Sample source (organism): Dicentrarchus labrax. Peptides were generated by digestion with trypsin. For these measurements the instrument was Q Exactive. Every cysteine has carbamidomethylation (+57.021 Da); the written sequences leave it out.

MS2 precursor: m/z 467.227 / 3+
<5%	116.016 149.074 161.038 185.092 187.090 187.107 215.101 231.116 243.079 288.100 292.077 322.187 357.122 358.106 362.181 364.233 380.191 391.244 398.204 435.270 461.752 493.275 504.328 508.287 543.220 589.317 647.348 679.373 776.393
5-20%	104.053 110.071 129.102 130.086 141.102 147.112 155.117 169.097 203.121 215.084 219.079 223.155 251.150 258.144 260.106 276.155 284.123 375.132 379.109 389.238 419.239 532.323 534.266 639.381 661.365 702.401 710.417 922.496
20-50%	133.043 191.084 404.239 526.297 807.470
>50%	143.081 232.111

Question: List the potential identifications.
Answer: SMCVDPAIHLEK
Probability correct: 99%

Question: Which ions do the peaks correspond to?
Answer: 147.112 (y1), 276.155 (y2), 389.238 (y3), 526.297 (y4), 639.381 (y5), 710.417 (y6), 807.470 (y7), 404.239 (y7++), 922.496 (y8), 461.752 (y8++), 219.079 (b2), 379.109 (b3), 129.102 (y1-H2O), 130.086 (y1-NH3), 258.144 (y2-H2O), 508.287 (y4-H2O), 191.084 (a2), 284.123 (int DPA), 322.187 (int AIH), 362.181 (int HLE-H2O), 364.233 (int IHL), 375.132 (int CVD), 380.191 (int HLE), 419.239 (int PAIH), 435.270 (int AIHL), 493.275 (int IHLE), 532.323 (int PAIHL), 661.365 (int PAIHLE), 104.053 (Imm-M), 110.071 (Imm-H), 133.043 (Imm-C(cam))

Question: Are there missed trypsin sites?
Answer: None were missed.

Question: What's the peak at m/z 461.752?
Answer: Peak at m/z 461.752, assigned y8++: the last 8 residues (DPAIHLEK), charge 2+.

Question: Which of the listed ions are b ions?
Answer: b2 and b3.